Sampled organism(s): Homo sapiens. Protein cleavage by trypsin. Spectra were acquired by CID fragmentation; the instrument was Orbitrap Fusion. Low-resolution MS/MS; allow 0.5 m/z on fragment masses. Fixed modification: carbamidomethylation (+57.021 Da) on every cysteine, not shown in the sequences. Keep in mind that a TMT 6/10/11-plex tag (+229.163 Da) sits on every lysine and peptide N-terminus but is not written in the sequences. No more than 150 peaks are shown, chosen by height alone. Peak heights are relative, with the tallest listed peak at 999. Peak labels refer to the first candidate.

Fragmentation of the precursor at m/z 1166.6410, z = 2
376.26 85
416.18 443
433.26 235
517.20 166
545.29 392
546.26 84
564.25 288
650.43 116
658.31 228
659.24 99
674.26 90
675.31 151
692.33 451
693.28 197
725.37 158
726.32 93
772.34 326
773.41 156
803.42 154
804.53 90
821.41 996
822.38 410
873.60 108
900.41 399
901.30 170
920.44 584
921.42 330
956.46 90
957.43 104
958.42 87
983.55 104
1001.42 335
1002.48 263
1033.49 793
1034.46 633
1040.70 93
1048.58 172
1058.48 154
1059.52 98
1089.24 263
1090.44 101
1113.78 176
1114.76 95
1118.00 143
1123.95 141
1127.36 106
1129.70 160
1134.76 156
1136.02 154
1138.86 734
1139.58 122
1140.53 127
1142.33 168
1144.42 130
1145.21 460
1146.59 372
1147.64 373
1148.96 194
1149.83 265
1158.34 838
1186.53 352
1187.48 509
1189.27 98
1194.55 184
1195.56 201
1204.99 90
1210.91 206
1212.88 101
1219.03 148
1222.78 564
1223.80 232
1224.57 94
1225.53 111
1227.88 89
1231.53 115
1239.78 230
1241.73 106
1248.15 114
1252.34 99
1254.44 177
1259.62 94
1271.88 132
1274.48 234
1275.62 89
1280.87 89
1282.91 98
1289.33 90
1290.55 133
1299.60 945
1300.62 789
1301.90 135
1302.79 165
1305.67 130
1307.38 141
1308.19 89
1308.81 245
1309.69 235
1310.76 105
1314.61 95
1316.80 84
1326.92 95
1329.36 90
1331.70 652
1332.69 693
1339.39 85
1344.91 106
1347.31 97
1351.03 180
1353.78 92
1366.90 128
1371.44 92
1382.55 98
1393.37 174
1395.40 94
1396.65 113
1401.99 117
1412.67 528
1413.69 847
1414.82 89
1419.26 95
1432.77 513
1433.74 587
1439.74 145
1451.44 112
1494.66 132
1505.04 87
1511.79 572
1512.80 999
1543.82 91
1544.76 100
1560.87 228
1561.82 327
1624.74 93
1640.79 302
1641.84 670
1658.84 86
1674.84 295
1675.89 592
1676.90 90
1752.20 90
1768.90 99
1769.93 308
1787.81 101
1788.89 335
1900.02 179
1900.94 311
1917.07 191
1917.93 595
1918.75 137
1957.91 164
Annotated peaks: y1 +K (376.26), y2 +G (433.26), y3 +M (564.25), y4 +Q (692.33), y5 +E (821.41), y6 +V (920.44), y7 +L (1033.49), y8 +I (1146.59), y10 +GQ (1331.70), y11 +T (1432.77), y12 +Q (1560.87), y13 +N (1674.84), y14 +L (1787.81), y15 +E (1917.07), b2 +AD (416.18), b3 +E (545.29), b4 +L (658.31), b5 +N (772.34), b6 +Q (900.41), b7 +T (1001.42), b8 +G (1058.48), b9 +Q (1186.53), b10 +I (1299.60), b11 +L (1412.67), b12 +V (1511.79), b13 +E (1640.79), b14 +Q (1768.90), y4-NH3 (675.31), y5-H2O (803.42), y12-NH3 (1543.82), a3 (517.20), b15 or y15-NH3 (1900.02), b4 13C (659.24), y4 13C (693.28), b5 13C (773.41), y5-H2O 13C (804.53), y5 13C (822.38), b6 13C (901.30), y6 13C (921.42), b7 13C (1002.48), y7 13C (1034.46), b8 13C (1059.52), b10 13C (1300.62), y12-NH3 13C (1544.76)
Best hit: ADELNQTGQILVEQMGK (0.90)
Chemical formula: C94[13C]8H172N24[15N]2O33S
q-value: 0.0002
Measured neutral mass: 2331.267 Da
Residues the ladder does not order: A1-D2